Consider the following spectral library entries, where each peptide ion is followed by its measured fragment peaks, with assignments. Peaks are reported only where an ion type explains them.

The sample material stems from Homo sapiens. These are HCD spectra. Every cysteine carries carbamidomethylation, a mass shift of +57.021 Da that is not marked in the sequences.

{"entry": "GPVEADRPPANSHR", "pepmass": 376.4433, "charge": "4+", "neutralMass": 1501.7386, "MZ": [110.072, 127.088, 155.082, 175.120, 201.124, 226.156, 229.120, 312.181, 341.176, 343.174, 381.195, 383.200, 389.702, 399.211, 467.754, 496.230, 513.258, 525.271, 551.260, 560.787, 616.303, 625.310, 681.346, 778.403], "int": [25, 95, 64, 70, 51, 8, 22, 7, 7, 22, 9, 9, 11, 27, 60, 11, 29, 9, 25, 100, 33, 49, 8, 34], "ion": ["imm H", "a2", "b2", "y1", "int. VE-CO", "a3", "int. VE", "y2", "y6²⁺", "int. ADR", "y3-H2O", "b4", "y7²⁺", "y3", "y8²⁺", "y4-NH3", "y4", "y9²⁺", "b6-H2O", "y10²⁺", "y11-H2O²⁺", "y11²⁺", "y6", "y7"]}
Reliability: very high

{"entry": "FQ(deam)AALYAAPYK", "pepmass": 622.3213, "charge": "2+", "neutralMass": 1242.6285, "MZ": [120.081, 129.102, 130.086, 136.075, 147.113, 233.127, 249.124, 261.122, 277.118, 310.175, 348.154, 407.229, 478.266, 549.300, 712.363, 825.440, 896.485, 967.517, 1096.562], "int": [100, 35, 10, 35, 15, 8, 90, 10, 70, 10, 41, 86, 13, 15, 43, 16, 33, 43, 12], "ion": ["imm F", "y1-H2O", "y1-NH3", "imm Y", "y1", "int. PY-CO", "a2", "int. PY", "b2", "y2", "b3", "y3", "y4", "y5", "y6", "y7", "y8", "y9", "y10"]}
Reliability: very high

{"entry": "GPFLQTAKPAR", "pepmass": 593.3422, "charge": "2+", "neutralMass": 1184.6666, "MZ": [120.082, 127.087, 155.082, 175.120, 217.135, 242.151, 245.129, 274.156, 284.141, 302.152, 326.182, 343.210, 377.717, 387.241, 415.237, 442.772, 471.306, 542.343, 584.339, 643.391, 753.439, 754.428, 771.450, 867.508, 884.536, 1031.604], "int": [35, 28, 46, 24, 11, 5, 7, 17, 12, 62, 7, 49, 6, 28, 12, 9, 22, 41, 6, 98, 19, 23, 100, 5, 44, 22], "ion": ["imm F", "a2", "b2", "y1", "int. PF-CO", "int. LQ", "int. PF", "a3", "b3-H2O", "b3", "y3-NH3", "y3", "y7-NH3²⁺", "a4", "b4", "y8²⁺", "y4", "y5", "p-H2O²⁺", "y6", "y7-H2O", "y7-NH3", "y7", "y8-NH3", "y8", "y9"]}
Reliability: very high

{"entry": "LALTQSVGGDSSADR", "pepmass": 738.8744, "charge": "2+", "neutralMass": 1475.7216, "MZ": [101.072, 129.103, 157.098, 157.134, 175.121, 185.130, 215.141, 230.114, 298.213, 381.252, 399.263, 535.247, 707.299, 764.320, 863.389, 950.424, 1061.456, 1078.482, 1179.534], "int": [18, 8, 13, 14, 48, 42, 7, 13, 7, 7, 7, 19, 19, 100, 32, 60, 14, 34, 32], "ion": ["imm Q", "int. VG-CO", "int. VG", "a2", "y1", "b2", "int. LT", "int. TQ", "b3", "b4-H2O", "b4", "y5", "y7", "y8", "y9", "y10", "y11-NH3", "y11", "y12"]}
Reliability: very high